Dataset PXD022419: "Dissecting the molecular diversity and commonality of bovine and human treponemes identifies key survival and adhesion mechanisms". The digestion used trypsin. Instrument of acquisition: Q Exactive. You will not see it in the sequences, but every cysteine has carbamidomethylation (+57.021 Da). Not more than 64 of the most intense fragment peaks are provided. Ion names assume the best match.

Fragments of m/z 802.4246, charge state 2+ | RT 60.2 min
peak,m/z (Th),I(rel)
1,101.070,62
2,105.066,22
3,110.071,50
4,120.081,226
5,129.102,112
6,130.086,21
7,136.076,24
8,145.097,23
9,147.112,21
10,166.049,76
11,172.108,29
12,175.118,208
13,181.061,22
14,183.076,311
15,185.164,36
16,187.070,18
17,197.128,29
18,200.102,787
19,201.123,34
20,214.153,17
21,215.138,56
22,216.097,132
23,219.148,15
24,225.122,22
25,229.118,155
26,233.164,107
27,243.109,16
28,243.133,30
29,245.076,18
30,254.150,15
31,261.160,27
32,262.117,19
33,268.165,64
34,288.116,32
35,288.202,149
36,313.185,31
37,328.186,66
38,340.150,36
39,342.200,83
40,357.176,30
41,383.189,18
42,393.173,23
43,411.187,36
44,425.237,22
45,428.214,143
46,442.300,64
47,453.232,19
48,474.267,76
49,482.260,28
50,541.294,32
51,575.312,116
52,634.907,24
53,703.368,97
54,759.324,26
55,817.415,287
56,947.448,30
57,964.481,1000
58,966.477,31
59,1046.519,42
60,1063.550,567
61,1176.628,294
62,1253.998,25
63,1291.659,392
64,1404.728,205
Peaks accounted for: 964.481 [y8], 200.102 [b2], 1063.550 [y9], 1291.659 [y11], 183.076 [b2-NH3], 1176.628 [y10], 817.415 [y7], 120.081 [imm(F)], 175.118 [y1], 1404.728 [y12], 229.118 [internal ID], 288.202 [y2], 428.214 [b4], 575.312 [y5], 703.368 [y6], 342.200 [internal IDL], 474.267 [y4], 328.186 [internal DLV], 101.070 [imm(Q)], 215.138 [internal EI-CO], 1046.519 [y9-NH3], 411.187 [b4-NH3], 201.123 [internal ID-CO], 541.294 [b5], 288.116 [internal TGE], 313.185 [b3], 243.133 [internal EI], 947.448 [y8-NH3], 357.176 [internal QID], 172.108 [a2], 225.122 [internal EI-H2O], 262.117 [internal FN], 187.070 [internal GE], 243.109 [internal NQ]
Candidates, best first:
#1 AQIDLVFNQTGEIR (prob. 0.99)
Modifications: none
Monoisotopic mass: 1602.8366 Da
Precursor mass error: -1.2 ppm
Share of listed intensity explained: 83%
Order not shown by the fragments: A1-Q2, G11-E12